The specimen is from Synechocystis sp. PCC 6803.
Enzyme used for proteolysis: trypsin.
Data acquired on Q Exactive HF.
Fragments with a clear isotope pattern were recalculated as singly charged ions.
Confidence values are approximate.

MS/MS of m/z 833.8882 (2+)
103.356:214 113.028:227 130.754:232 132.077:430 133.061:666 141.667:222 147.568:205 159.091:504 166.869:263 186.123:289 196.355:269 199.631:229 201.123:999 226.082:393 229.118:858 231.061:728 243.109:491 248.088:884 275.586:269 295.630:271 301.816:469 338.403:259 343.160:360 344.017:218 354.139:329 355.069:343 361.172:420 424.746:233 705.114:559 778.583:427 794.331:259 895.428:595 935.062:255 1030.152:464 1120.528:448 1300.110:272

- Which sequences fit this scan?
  {"VENQETAGKYWLDN": "99%"}

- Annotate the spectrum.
  y1	133.061
y2	248.088
y3	361.172
y7	895.428
b2	229.118
b3	343.160
b10	1120.528
y2-NH3	231.061
a2	201.123
int. GK	186.123
int. NQ	243.109
immonium W	159.091

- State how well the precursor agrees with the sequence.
  The calculated m/z is 833.8890, so the error is -1.0 ppm.

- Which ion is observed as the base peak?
  The ion at m/z 201.123 is a2, corresponding to the first 2 residues (VE), charge 1+, minus CO.

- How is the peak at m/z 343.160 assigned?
  It is b3 at m/z 343.160: the first 3 residues (VEN), charge 1+.

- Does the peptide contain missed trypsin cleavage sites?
  1; cleavage was missed after K9.